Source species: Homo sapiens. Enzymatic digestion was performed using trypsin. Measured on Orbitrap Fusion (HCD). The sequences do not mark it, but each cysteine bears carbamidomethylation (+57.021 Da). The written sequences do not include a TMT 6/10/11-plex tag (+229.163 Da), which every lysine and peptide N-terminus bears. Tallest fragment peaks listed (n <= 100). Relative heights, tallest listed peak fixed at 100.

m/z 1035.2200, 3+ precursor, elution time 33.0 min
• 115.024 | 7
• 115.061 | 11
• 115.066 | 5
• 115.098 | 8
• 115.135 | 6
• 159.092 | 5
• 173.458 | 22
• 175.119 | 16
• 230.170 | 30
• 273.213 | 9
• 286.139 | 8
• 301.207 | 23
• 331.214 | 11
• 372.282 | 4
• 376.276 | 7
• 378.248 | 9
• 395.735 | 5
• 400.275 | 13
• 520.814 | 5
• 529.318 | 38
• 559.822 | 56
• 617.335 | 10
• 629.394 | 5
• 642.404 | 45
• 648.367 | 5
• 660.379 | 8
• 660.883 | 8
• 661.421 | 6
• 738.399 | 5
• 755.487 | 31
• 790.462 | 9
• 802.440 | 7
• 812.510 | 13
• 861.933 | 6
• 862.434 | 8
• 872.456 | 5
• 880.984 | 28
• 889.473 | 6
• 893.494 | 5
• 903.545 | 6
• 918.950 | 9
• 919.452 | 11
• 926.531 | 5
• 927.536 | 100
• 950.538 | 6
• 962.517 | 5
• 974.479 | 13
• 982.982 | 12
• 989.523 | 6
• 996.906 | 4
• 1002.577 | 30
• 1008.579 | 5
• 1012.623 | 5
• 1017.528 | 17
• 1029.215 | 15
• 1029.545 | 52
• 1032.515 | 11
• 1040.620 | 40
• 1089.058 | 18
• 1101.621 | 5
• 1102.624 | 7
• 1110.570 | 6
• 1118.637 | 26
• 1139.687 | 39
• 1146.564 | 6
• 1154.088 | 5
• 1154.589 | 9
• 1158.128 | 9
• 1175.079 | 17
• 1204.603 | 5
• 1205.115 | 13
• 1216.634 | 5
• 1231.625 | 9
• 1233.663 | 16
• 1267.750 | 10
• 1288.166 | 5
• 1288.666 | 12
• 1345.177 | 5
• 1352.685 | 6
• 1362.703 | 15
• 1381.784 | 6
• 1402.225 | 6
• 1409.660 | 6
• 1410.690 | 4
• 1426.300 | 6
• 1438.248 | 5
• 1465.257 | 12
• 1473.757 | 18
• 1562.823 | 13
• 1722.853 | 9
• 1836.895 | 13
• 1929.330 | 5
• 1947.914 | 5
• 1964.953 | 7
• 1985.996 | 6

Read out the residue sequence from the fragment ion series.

Precursor neutral mass is 3102.638 Da (m/z 1035.2200, charge state 3+).

y ions read from the C-terminal end; the starting point is water plus a proton (19.018):
y1 175.119: +156.101 = R
y3 661.421: +486.302 = a gap that fits E + K(+229.16) (order open)
y4 790.462: +129.041 = E
y5 903.545: +113.083 = L/I
y7 1118.637: +215.092 = a gap that fits N + T, or Q + S (order open)
y8 1233.663: +115.026 = D
y9 1362.703: +129.040 = E
y11 1562.823: +200.120 = a gap that fits L/I + S, or T + V (order open)
y12 1722.853: +160.030 = C(+57.02)
y13 1836.895: +114.042 = N
y14 1964.953: +128.058 = Q
Between the last y ion and the whole peptide (MH+): 1138.69 = a gap, left open

b series from the N-terminal end, starting value H+ (1.007):
b1 301.207: +300.200 = A with the terminal +229.16
b2 400.275: +99.068 = V
b3 529.318: +129.043 = E
b4 642.404: +113.086 = L/I
b5 755.487: +113.083 = L/I
b6 812.510: +57.023 = G
b7 927.536: +115.026 = D
b8 1040.620: +113.084 = L/I
b9 1139.687: +99.067 = V
b10 1267.750: +128.063 = Q
b11 1381.784: +114.034 = N
b? 1985.996: +604.212 = a gap, left open

Together the steps give AVELLGDLVQNC[200.120 Da]ED[215.092 Da]LE[486.302 Da]R, with each open stretch written as its mass. Each L may be isoleucine.

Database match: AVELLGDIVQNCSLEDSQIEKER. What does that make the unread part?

- SL: calculated 200.116, observed 200.120
- SQ: calculated 215.091, observed 215.092
- K(tmt)E: calculated 486.300, observed 486.302
Peptide mass: 3102.627 Da (calculated).

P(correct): 99%
Identified fragments: 175.12 [y1]; 661.42 [y3]; 331.21 [y3 2+]; 790.46 [y4]; 395.74 [y4 2+]; 903.55 [y5]; 1118.64 [y7]; 559.82 [y7 2+]; 1233.66 [y8]; 617.34 [y8 2+]; 1362.70 [y9]; 738.40 [y10 2+]; 1562.82 [y11]; 1722.85 [y12]; 861.93 [y12 2+]; 1836.90 [y13]; 918.95 [y13 2+]; 1964.95 [y14]; 982.98 [y14 2+]; 1032.52 [y15 2+]; 1089.06 [y16 2+]; 1146.56 [y17 2+]; 1175.08 [y18 2+]; 1231.63 [y19 2+]; 1288.17 [y20 2+]; 1352.69 [y21 2+]; 1402.23 [y22 2+]; 301.21 [b1]; 400.28 [b2]; 529.32 [b3]; 642.40 [b4]; 755.49 [b5]; 812.51 [b6]; 927.54 [b7]; 1040.62 [b8]; 1139.69 [b9]; 1267.75 [b10]; 1381.78 [b11]; 1986.00 [b16]; 1465.26 [b22 2+]; 1101.62 [y7-NH3]; 1216.63 [y8-NH3]; 1947.91 [y14-NH3]; 273.21 [a1]; 372.28 [a2]; 1012.62 [a8]; 1029.22 [parent-H2O 3+]; 1029.55 [parent-NH3 3+]; 286.14 [LGD internal]; 230.17 [intact tag]; 862.43 [y12 2+ iso1]; 919.45 [y13 2+ iso1]; 1288.67 [y20 2+ iso1]